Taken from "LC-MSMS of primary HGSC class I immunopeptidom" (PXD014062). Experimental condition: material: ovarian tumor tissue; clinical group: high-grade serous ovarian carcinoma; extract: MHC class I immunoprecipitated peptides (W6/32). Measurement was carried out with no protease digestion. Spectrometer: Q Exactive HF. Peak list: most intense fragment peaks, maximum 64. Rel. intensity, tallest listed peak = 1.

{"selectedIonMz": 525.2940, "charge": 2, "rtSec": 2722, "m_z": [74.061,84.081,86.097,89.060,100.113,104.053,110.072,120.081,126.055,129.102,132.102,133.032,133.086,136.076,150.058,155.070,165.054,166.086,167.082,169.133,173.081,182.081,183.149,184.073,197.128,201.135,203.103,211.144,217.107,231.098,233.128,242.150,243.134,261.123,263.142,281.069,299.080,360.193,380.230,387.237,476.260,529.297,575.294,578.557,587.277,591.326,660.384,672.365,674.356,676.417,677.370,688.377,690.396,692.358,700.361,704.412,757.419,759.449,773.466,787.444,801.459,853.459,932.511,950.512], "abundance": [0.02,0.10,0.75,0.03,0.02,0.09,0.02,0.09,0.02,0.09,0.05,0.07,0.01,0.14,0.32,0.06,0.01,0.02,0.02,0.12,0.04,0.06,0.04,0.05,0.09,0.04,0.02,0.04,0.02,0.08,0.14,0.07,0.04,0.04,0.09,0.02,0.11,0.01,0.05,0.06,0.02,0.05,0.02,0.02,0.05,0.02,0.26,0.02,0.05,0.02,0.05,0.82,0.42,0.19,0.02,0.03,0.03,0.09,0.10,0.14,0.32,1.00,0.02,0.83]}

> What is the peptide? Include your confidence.
VPYSRALIM (99%)

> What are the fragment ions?
150.06 [y1], 263.14 [y2], 690.40 [y6], 853.46 [y7], 950.51 [y8], 197.13 [b2], 360.19 [b3], 674.36 [b6], 787.44 [b7], 169.13 [a2], 759.45 [a7], 233.13 [internal-PY-CO], 261.12 [internal-PY], 575.29 [internal-PYSRA], 688.38 [internal-PYSRAL], 86.10 [immonium L/I], 104.05 [immonium M], 136.08 [immonium Y]

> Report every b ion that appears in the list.
b2, b3, b6 and b7.

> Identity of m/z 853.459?
You are looking at y7 at m/z 853.459, which corresponds to the last 7 residues (YSRALIM), charge 1+.

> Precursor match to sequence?
Calculated m/z: 525.2942; error: -0.5 ppm.